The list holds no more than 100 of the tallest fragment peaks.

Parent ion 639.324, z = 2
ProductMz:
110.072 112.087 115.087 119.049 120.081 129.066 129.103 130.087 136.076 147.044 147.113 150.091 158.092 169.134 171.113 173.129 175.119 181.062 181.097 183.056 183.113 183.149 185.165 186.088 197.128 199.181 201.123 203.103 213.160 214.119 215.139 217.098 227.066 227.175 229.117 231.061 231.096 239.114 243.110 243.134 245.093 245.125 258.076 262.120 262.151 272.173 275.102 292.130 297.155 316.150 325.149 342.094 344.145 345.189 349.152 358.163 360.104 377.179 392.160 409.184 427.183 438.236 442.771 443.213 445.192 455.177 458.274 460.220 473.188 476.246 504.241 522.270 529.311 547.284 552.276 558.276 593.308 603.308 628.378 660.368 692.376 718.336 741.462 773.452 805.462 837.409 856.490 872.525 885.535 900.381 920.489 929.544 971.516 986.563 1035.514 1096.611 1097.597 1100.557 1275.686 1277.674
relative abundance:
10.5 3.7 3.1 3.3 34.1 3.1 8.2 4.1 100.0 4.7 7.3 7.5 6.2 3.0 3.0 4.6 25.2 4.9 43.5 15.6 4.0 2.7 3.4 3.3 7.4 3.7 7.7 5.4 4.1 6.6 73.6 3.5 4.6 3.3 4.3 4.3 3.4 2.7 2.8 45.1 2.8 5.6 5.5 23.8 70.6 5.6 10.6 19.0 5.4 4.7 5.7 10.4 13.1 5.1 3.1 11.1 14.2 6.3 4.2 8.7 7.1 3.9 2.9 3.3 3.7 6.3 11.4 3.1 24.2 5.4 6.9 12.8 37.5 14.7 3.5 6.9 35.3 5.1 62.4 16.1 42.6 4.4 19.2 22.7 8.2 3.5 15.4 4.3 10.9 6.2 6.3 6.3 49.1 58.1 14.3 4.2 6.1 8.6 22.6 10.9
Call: LEDDIVALM(ox)SR [99%]
Mods: oxidation on M9 | Backbone bonds with an ion: 9 of 10 | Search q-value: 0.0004 | Order not shown by the fragments: L1-E2
Fragment assignments: immonium R-NH3 = 112.087, y1-NH3 = 158.092, y1 = 175.119, a2 = 215.139, b2 = 243.134, y2-NH3 = 245.125, y2 = 262.151, y5++ = 297.155, EDD-H2O internal = 342.094, DDI internal = 344.145, y3-CH4SO = 345.189, b3 = 358.163, EDD internal = 360.104, y3-NH3 = 392.160, y3 = 409.184, DDIV internal = 443.213, a4 = 445.192, b4-H2O = 455.177, y4-CH4SO = 458.274, b4 = 473.188, y4 = 522.270, y5-CH4SO = 529.311, y5 = 593.308, y6-CH4SO = 628.378, y6 = 692.376, y7-CH4SO = 741.462, y7 = 805.462, y8-CH4SO = 856.490, y8 = 920.489, y9-CH4SO = 971.516, y9 = 1035.514, y10-CH4SO = 1100.557

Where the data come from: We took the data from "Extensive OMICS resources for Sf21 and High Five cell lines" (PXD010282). Organisms in this study: Spodoptera frugiperda and Trichoplusia ni. Sample conditions: strain: Sf21; material: cells; extract: tryptic peptides, high pH reversed-phase prefractionated; method: MaxQuant Andromeda peak list, HCD FTMS. Digestion was done with trypsin. Multiply charged fragments may be listed at their singly charged m/z, since the data were charge-deconvoluted.